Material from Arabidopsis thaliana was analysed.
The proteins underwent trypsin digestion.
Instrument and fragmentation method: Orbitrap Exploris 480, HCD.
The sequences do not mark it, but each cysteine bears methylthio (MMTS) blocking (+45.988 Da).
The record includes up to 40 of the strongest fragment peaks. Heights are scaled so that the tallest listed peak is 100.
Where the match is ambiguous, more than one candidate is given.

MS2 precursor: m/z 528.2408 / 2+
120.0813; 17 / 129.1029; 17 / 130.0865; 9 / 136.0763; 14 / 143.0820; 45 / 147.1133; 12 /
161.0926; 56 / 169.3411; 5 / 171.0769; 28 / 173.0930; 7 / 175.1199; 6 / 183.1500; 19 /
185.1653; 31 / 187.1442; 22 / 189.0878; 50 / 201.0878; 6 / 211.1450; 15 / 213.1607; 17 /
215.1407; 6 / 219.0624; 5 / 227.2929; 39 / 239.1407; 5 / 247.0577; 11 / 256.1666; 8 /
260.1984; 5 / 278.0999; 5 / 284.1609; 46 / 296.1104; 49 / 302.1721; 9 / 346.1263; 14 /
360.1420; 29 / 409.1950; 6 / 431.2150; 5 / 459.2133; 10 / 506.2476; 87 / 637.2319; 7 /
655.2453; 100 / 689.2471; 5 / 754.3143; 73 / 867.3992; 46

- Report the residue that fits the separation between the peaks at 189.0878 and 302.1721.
  They sit 113.0843 apart, and that matches leucine or isoleucine (L/I) (residue mass 113.0841).

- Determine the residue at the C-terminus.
  Lysine, i.e. K.

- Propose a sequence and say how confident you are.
  STLVCPICK
Probability: 0.99

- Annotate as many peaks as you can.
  {"655.2453": "y5", "506.2476": "y4", "754.3143": "y6", "161.0926": "a2", "189.0878": "b2", "296.1104": "y2", "284.1609": "b3-H2O", "867.3992": "y7", "185.1653": "internal-LV-CO", "360.1420": "internal-CPI", "171.0769": "b2-H2O", "187.1442": "internal-TL-CO", "183.1500": "internal-PI-CO", "129.1029": "y1-H2O", "213.1607": "internal-LV", "211.1450": "internal-PI", "346.1263": "internal-VCP", "147.1133": "y1", "247.0577": "internal-CP", "459.2133": "internal-LVCP", "302.1721": "b3", "130.0865": "y1-NH3", "409.1950": "y3", "215.1407": "internal-TL", "219.0624": "internal-CP-CO", "278.0999": "y2-H2O"}

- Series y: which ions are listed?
  y1, y2, y3, y4, y5, y6 and y7.